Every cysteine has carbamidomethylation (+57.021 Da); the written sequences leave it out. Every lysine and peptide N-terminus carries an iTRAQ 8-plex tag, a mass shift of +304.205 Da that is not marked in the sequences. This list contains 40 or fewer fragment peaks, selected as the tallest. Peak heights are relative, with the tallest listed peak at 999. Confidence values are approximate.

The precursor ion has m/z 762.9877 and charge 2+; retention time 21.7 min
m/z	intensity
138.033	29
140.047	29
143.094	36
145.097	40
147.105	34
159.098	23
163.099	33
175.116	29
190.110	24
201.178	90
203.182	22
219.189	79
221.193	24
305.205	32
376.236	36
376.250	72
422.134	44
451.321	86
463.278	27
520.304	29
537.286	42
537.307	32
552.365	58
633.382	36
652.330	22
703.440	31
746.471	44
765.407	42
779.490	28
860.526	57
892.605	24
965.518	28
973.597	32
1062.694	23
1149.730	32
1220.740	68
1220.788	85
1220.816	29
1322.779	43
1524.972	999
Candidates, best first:
* ASGLLNITK | 0.99
Formula: C54[13C]14H121N17[15N]2O19; Mass error: +7.3 ppm; Backbone bonds with an ion: 8 of 8; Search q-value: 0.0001; Measured neutral mass: 1523.961 Da
Labelled peaks:
376.25: b1
451.32: y1
463.28: b2
520.30: b3
552.37: y2
633.38: b4
746.47: b5
779.49: y4
860.53: b6
973.60: b7
1062.69: y7
1149.73: y8

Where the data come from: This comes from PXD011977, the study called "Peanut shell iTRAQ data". Organism(s): Arachis hypogaea. Digestion protease: trypsin. The mass spectrometer used for acquisition was TripleTOF 5600.